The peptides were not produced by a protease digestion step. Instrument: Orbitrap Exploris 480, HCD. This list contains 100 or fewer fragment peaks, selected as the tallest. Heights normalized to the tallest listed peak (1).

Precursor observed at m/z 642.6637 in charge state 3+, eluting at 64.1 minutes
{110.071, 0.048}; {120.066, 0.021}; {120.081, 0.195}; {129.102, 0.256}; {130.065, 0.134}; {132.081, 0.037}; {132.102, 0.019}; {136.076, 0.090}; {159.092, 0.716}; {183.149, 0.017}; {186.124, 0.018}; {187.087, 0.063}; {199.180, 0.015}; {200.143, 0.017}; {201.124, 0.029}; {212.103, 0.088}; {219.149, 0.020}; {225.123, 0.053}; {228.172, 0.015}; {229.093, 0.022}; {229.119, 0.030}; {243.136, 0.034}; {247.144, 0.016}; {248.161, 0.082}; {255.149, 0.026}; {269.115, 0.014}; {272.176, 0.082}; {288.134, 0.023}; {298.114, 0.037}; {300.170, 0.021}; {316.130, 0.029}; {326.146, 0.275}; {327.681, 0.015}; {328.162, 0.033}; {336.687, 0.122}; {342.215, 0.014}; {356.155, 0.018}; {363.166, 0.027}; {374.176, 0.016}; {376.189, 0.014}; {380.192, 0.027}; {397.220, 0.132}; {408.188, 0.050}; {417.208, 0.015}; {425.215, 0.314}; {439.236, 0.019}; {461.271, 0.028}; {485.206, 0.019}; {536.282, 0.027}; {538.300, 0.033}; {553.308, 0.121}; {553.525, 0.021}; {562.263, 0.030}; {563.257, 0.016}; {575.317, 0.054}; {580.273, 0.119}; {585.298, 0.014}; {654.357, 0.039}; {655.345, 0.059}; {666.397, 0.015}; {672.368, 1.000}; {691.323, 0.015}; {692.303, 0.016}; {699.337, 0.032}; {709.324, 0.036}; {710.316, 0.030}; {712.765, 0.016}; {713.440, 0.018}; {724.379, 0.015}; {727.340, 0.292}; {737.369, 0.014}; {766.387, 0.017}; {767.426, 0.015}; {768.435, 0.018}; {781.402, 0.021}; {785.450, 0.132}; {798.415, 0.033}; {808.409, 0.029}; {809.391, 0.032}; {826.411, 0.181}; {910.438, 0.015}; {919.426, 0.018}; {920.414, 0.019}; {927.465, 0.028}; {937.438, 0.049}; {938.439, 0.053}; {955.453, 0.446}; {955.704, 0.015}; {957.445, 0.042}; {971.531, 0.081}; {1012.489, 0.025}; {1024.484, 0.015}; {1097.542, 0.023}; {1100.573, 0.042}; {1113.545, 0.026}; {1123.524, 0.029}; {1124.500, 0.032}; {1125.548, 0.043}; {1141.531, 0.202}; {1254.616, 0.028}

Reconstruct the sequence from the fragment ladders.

Precursor at m/z 642.6637 and 3+, hence neutral mass 1924.969 Da.

y-ion series, C-terminus onward, starting at 19.018 (water plus a proton):
y1 120.066: +101.048 = T
y2 248.161: +128.095 = K
y4 461.271: +213.110 = a mass that would fit G + R, or N + V
y5 575.317: +114.046 = N
y6 672.368: +97.051 = P
y7 785.450: +113.082 = L/I
y8 971.531: +186.081 = W
y9 1100.573: +129.042 = E
Final y -> MH+: 825.40 = an open gap

b ladder from the N-terminus, baseline proton = 1.007:
b 417.208: +416.201 = an open gap
b 580.273: +163.065 = Y
b 727.340: +147.067 = F
b 826.411: +99.071 = V
b 955.453: +129.042 = E
b 1141.531: +186.078 = W
b 1254.616: +113.085 = L/I

That gives [gap 416.201]YFVEWLPN[gap 213.110]KT; these steps do not settle the rest. Each L may be isoleucine.

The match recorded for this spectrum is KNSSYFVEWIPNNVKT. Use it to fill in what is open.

KNSS weighs 416.202, for the gap of 416.201.
NV weighs 213.111, for the gap of 213.110.
The peptide's calculated mass is 1924.968 Da.

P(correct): 99%
Peaks accounted for: 120.066 y(1)+, 120.081 Imm-F, 136.076 Imm-Y, 159.092 Imm-W, 201.124 int VE-CO, 212.103 int PN, 219.149 int FV-CO, 228.172 int VK, 229.093 int NN, 229.119 int VE, 247.144 int FV, 248.161 y(2)+, 272.176 int WI-CO, 288.134 int EW-CO, 300.170 int WI, 316.130 int EW, 326.146 int PNN, 327.681 y(6)-H2O++, 328.162 int NNV, 336.687 y(6)++, 342.215 int NVK, 376.189 int FVE, 417.208 b(4)+, 425.215 int PNNV, 461.271 y(4)+, 485.206 int SSYF, 553.308 int PNNVK, 562.263 b(5)-H2O+, 575.317 y(5)+, 580.273 b(5)+, 654.357 y(6)-H2O+, 655.345 y(6)-NH3+, 672.368 y(6)+, 709.324 b(6)-H2O+, 710.316 b(6)-NH3+, 727.340 b(6)+, 785.450 y(7)+, 798.415 a(7)+, 809.391 b(7)-NH3+, 826.411 b(7)+, 937.438 b(8)-H2O+, 938.439 b(8)-H2O+ M+1, 955.453 b(8)+, 971.531 y(8)+, 1100.573 y(9)+, 1123.524 b(9)-H2O+, 1124.500 b(9)-NH3+, 1141.531 b(9)+, 1254.616 b(10)+